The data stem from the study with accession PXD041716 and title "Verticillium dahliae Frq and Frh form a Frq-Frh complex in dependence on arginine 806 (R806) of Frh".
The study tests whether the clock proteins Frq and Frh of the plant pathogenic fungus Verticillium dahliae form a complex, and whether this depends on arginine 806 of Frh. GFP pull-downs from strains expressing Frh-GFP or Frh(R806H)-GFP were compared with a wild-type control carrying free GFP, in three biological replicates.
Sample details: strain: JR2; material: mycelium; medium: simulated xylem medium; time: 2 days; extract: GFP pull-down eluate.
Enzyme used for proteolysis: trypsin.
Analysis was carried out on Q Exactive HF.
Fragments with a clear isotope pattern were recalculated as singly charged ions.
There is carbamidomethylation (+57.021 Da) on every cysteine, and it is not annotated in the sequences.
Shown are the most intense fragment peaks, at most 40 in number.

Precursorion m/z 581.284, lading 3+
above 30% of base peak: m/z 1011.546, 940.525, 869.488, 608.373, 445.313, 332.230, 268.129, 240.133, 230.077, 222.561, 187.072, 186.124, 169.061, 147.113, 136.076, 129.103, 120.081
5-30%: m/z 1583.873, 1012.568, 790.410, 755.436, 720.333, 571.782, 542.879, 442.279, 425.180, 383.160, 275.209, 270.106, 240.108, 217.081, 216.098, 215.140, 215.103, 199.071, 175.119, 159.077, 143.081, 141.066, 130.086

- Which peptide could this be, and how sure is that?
  EGVDNTDAANFYLGKK
Est. probability: 99%

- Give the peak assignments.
  y1 147.113
y2 275.209
y3 332.230
y4 445.313
y5 608.373
y6 755.436
y7 869.488
y8 940.525
y9 1011.546
b2 187.072
y1-H2O 129.103
y1-NH3 130.086
y13-NH3²⁺ 720.333
b2-H2O 169.061
b3-H2O 268.129
b4-H2O 383.160
a2 159.077
int AA 143.081
int GK 186.124
int TD-H2O 199.071
int VD 215.103
int NT 216.098
int TD 217.081
int DN 230.077
int NFY 425.180
immonium F 120.081
immonium Y 136.076

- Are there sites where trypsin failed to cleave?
  1, located after K15.

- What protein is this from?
  60S ribosomal protein L33-A (BJF96_g4705, A0AA45ALP8), residues 35 to 50; it is shared, with other genes numbering 1.

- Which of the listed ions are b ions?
  b2.